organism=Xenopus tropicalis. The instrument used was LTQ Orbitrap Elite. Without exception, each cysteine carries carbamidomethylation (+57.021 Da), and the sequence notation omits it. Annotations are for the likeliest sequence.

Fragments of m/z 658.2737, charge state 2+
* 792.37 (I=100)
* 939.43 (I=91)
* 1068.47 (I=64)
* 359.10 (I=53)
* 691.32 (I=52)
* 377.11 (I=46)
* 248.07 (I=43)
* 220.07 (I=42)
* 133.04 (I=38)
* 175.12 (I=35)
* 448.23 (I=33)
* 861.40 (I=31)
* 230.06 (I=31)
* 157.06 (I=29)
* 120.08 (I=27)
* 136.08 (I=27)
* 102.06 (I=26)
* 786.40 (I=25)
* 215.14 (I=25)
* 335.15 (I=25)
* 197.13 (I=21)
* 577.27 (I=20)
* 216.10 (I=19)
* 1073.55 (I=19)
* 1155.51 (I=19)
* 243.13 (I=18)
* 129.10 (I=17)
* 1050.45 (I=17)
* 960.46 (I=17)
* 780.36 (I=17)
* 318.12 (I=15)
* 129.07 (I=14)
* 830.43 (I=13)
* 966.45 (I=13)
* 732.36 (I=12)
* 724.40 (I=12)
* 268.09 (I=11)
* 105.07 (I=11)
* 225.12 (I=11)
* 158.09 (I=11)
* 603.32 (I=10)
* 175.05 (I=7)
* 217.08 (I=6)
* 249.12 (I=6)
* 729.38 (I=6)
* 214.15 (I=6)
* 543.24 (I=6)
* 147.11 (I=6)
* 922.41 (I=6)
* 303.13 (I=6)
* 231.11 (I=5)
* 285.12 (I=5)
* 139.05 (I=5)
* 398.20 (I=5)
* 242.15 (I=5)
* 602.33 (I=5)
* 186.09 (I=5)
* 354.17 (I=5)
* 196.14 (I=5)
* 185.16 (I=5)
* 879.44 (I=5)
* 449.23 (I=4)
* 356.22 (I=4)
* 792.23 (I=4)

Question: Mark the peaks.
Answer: 175.12 (y1 +R) | 335.15 (y2 +C) | 448.23 (y3 +I) | 577.27 (y4 +E) | 691.32 (y5 +N) | 792.37 (y6 +T) | 939.43 (y7 +F) | 1068.47 (y8 +E) | 1155.51 (y9 +S) | 248.07 (b2 +CS) | 377.11 (b3 +E) | 158.09 (y1-NH3) | 318.12 (y2-NH3) | 922.41 (y7-NH3) | 230.06 (b2-H2O) | 359.10 (b3-H2O) | 133.04 (a1) | 220.07 (a2) | 215.14 (internal EI-CO) | 216.10 (internal TN) | 217.08 (internal SE) | 225.12 (internal EI-H2O) | 231.11 (internal FT-H2O) | 243.13 (internal EI) | 249.12 (internal FT) | 102.06 (E immonium) | 120.08 (F immonium) | 449.23 (y3+i)

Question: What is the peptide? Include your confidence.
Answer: CSEFTNEICR
Match probability: 99%

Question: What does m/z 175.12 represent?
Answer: The ion y1 gives the peak at m/z 175.12; it corresponds to the last residue (R), charge 1+.

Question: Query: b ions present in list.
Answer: b2 and b3.

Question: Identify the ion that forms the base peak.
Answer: mz=792.37; ion=y6; description=the last 6 residues (TNEICR), charge 1+

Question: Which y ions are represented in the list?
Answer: y1, y2, y3, y4, y5, y6, y7, y8 and y9.